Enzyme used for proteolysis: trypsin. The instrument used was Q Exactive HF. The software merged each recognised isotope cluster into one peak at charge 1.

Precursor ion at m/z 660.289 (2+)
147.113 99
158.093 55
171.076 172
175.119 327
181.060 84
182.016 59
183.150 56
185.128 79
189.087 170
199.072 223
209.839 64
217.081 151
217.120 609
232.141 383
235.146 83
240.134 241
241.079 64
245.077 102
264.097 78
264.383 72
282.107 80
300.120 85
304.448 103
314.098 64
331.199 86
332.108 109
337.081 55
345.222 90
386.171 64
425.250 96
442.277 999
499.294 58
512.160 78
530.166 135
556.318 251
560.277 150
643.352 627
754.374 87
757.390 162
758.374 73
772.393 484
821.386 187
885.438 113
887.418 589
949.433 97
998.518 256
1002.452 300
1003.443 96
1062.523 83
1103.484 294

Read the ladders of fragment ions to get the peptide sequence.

Neutral precursor mass: 1318.563 Da, from m/z 660.289 at charge 2+.

y series, read from the C-terminus, beginning at water plus a proton (19.018):
y1 175.119: +156.101 = R
y2 232.141: +57.022 = G
y3 345.222: +113.081 = L/I
y4 442.277: +97.055 = P
y5 556.318: +114.041 = N
y6 643.352: +87.034 = S
y7 772.393: +129.041 = E
y8 887.418: +115.025 = D
y9 1002.452: +115.034 = D
y10 1103.484: +101.032 = T
From the end of the y ladder to the whole peptide (MH+): 216.09 = possibly C + L/I, or D + T, or E + S (order not shown)

Result: {216.09}TDDESNPLGR, incomplete where a mass is shown. Each L may be isoleucine.

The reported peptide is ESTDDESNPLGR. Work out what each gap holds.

- ES: calculated 216.075, observed 216.09
Whole peptide: calculated 1318.564 Da, measured 1318.563.

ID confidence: almost certain, 99%
Peak annotations: {"y4": 442.277, "y6": 643.352, "y8": 887.418, "y7": 772.393, "y2": 232.141, "y1": 175.119, "y9": 1002.452, "y10": 1103.484, "y5": 556.318, "b2-H2O": 199.072, "a2": 189.087, "b2": 217.081, "b5-H2O": 530.166, "internal TDD": 332.108, "internal DE": 245.077, "y4-NH3": 425.250, "y3": 345.222, "y7-H2O": 754.374, "b3-H2O": 300.120, "internal TDD-H2O": 314.098, "y1-NH3": 158.093}